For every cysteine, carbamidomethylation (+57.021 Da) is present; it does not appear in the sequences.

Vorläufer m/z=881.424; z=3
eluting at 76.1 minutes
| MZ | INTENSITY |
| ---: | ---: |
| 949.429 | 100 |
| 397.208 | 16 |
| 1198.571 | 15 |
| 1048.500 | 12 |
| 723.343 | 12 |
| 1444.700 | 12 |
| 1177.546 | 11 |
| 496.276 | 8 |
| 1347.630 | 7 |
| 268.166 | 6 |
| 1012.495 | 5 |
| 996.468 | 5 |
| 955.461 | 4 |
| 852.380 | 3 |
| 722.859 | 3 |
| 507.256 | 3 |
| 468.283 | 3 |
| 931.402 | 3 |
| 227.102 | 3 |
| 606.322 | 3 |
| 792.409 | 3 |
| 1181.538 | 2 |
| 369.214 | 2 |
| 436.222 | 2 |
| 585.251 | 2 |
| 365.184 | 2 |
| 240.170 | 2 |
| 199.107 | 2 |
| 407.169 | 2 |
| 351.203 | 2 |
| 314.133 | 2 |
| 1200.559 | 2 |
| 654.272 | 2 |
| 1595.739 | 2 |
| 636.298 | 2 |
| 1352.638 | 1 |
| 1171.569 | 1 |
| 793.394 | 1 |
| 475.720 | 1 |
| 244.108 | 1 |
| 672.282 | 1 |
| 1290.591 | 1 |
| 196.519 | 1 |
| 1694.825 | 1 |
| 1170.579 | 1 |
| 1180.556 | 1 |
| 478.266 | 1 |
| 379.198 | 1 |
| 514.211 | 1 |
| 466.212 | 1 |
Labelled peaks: y3+ at 365.184, y4+ at 436.222, y5+ at 507.256, y6+ at 636.298, y7+ at 723.343, y8+ at 852.380, y9+ at 949.429, y10+ at 1048.500, y11+ at 1177.546, y13+ at 1347.630, y14+ at 1444.700, y14++ at 722.859, b4+ at 478.266, b5+ at 606.322, b6+ at 792.409, b7+ at 955.461, b8+ at 1012.495, b9+ at 1198.571, b11+ at 1352.638, y9-H2O+ at 931.402, y9-H2O++ at 466.212, b9-H2O+ at 1180.556, b9-NH3+ at 1181.538, a9+ at 1170.579, internal PE-CO at 199.107, internal PE at 227.102, internal GW at 244.108, internal PGL at 268.166, internal PES at 314.133, internal PGLE at 397.208, internal WYG at 407.169, internal PGLEV at 496.276, internal PESEA at 514.211, internal PESEAA at 585.251
Peptide candidates:
1. TTKFQWYGWPGLEVPESEAASMK	high
Elemental formula: C122H176N28O36S; Matched intensity: 90%; Bonds covered: 17 of 22; From protein: Trehalose-6-phosphate synthase (SMACR_06043, A0A8S8ZHB7); Location: 53-75; Taxon: Sordaria macrospora; Observed mass: 2641.250 Da; Order taken from the database: T1-F4, S21-K23

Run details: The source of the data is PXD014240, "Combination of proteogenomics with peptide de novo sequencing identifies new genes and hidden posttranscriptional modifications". The sample analysed here came from Sordaria macrospora. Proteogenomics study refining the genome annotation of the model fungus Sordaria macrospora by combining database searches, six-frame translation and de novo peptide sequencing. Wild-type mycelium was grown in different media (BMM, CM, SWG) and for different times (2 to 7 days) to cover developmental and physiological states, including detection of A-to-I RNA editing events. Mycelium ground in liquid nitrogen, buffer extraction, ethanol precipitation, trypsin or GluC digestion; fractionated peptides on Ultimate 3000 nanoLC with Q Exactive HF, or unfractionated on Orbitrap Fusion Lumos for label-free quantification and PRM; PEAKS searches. Sample details: strain: R19027 (wild type); genotype: wild type; genome: PRJNA391581; material: mycelium; time: 7 days; medium: BMM liquid medium; method: trypsin digestion, pH 8. The protein sample was treated with trypsin for digestion.